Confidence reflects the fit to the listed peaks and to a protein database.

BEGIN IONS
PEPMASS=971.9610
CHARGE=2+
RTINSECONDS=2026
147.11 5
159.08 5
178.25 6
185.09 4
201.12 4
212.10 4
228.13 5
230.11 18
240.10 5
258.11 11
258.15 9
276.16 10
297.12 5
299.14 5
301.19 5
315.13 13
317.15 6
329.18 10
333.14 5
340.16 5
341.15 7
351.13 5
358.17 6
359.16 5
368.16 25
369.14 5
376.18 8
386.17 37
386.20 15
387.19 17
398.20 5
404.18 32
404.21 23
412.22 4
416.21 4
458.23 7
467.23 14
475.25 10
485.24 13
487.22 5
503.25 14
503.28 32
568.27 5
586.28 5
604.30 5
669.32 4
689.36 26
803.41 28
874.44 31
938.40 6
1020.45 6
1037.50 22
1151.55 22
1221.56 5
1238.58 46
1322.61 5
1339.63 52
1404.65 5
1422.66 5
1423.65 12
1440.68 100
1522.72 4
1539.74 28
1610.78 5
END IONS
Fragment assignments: 147.11: y1, 276.16: y2, 404.21: y3, 503.28: y4, 689.36: y5, 803.41: y6, 874.44: y7, 1037.50: y8, 1151.55: y9, 1238.58: y10, 1339.63: y11, 1440.68: y12, 1539.74: y13, 1610.78: y14, 333.14: b4, 404.18: b5, 503.25: b6, 604.30: b7, 258.15: y2-H2O, 386.20: y3-H2O, 387.19: y3-NH3, 1221.56: y10-NH3, 1322.61: y11-NH3, 1422.66: y12-H2O, 1423.65: y12-NH3, 1522.72: y13-NH3, 258.11: b3-H2O, 315.13: b4-H2O, 386.17: b5-H2O, 485.24: b6-H2O, 586.28: b7-H2O, 376.18: a5, 475.25: a6, 159.08: int TG, 201.12: int VT, 212.10: int TGA-H2O, 228.13: int VQ, 230.11: int TGA, 317.15: int STGA, 329.18: int TGAV
Possible peptides:
  SSTGAVTTSNYANWVQEK (very high, 99%)
PTMs: none
Molecular formula: C83H127N23O31
Matched intensity: 82%
Backbone bonds with an ion: 14 of 17
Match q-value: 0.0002
Observed mass: 1941.907 Da

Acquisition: Source species: Homo sapiens. Experimental condition: material: cell lysate affinity pull-down; extract: anti-HA pull-down. The digestion used trypsin. Peptides were fragmented with HCD and the spectra were recorded on Orbitrap Fusion Lumos.